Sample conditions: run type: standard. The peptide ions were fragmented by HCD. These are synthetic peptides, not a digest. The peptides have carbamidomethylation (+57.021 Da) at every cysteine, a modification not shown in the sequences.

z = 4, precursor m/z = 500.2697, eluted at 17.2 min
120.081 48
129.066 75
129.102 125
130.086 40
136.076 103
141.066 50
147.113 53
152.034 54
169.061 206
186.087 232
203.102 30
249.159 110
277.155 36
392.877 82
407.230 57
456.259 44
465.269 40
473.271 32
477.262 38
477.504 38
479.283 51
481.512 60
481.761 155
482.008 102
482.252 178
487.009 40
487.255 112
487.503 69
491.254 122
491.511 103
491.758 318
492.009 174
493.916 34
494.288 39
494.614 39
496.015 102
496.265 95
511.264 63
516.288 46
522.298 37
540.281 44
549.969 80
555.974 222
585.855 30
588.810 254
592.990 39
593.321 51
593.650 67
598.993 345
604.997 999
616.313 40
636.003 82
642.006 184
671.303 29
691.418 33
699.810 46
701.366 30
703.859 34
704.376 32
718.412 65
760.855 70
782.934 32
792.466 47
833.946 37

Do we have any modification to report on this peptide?
No reportable modification.

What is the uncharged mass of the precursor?
Mass (neutral) 1997.050 Da, computed as (m/z − 1.00728) × 4.

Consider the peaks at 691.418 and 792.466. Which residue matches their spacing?
The step is 101.048; threonine (T) has residue mass 101.048 and matches it.

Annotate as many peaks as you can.
immonium F = 120.081 | y1-H2O = 129.102 | y1-NH3 = 130.086 | immonium Y = 136.076 | y1 = 147.113 | b2-NH3 = 169.061 | b2 = 186.087 | y3 = 407.230 | y8-H2O^2 = 456.259 | y8^2 = 465.269 | y12^3 = 479.283 | precursor-NH3^4 = 496.015 | precursor-NH3^4 M+1 = 496.265 | y13^3 = 522.298 | y14^3 = 555.974 | y10^2 = 585.855 | y15^3 = 604.997 | y6 = 691.418 | y12^2 = 718.412 | y13^2 = 782.934 | y7 = 792.466

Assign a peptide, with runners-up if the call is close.
GQFTEHQKIHTGVKPYK
Match confidence: firm, 99%